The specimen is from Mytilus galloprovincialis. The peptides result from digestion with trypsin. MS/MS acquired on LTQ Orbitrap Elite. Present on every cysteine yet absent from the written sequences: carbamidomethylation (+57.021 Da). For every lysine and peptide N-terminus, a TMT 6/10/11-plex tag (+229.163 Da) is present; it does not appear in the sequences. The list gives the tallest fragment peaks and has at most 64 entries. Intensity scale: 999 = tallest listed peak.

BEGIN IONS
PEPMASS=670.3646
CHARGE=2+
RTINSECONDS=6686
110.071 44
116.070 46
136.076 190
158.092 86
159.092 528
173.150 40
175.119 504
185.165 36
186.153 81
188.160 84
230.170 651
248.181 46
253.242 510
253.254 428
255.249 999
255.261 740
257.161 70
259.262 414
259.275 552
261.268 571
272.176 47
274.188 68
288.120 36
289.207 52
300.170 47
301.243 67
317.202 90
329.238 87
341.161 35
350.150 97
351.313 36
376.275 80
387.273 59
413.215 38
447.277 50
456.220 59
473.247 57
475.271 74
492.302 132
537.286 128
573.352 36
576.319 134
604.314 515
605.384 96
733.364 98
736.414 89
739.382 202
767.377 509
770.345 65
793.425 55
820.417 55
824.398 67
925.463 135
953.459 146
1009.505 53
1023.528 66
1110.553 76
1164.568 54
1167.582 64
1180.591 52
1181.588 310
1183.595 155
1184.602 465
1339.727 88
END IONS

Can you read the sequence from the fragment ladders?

Precursor: m/z 670.3646; charge: 2+; neutral mass: 1338.715 Da.

We read the y series from the C-terminus, starting from water plus a proton (19.018):
y1 175.119: +156.101 = R
y2 274.188: +99.069 = V
y3 387.273: +113.085 = L/I
y4 573.352: +186.079 = W
y5 736.414: +163.062 = Y
y? 1023.528: +287.114 = a gap (could be T + W, in either order)
Beyond the last y ion, up to the whole peptide (MH+): 316.19 = S with the terminal +229.16

Beginning at a proton (1.007), read the b ions from the N-terminus:
b1 317.202: +316.195 = S with the terminal +229.16
b3 475.271: +158.069 = a gap (could be A + S, or G + T, in either order)
b4 604.314: +129.043 = E
b5 767.377: +163.063 = Y
b6 953.459: +186.082 = W
Final b -> MH+ less water: 368.25 = unidentified residues

Together the steps give S(158.069 Da)EYWLVR, with each open stretch written as its mass. Read L as L or I.

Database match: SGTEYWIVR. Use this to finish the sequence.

GT weighs 158.069, for the gap of 158.069.
Peptide mass: 1338.713 Da (calculated).

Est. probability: 0.99
Fragment annotation: {"intact tag": 230.170, "immonium W": 159.092, "b4": 604.314, "b5": 767.377, "y1": 175.119, "a5": 739.382, "immonium Y": 136.076, "b6": 953.459, "a6": 925.463, "a4": 576.319, "b1": 317.202, "y5": 736.414, "p": 1339.727, "y1-NH3": 158.092, "b3": 475.271, "y2-NH3": 257.161, "y2": 274.188, "y8": 1023.528, "y3": 387.273, "a1": 289.207, "a3": 447.277, "int(GTE)": 288.120, "y4": 573.352}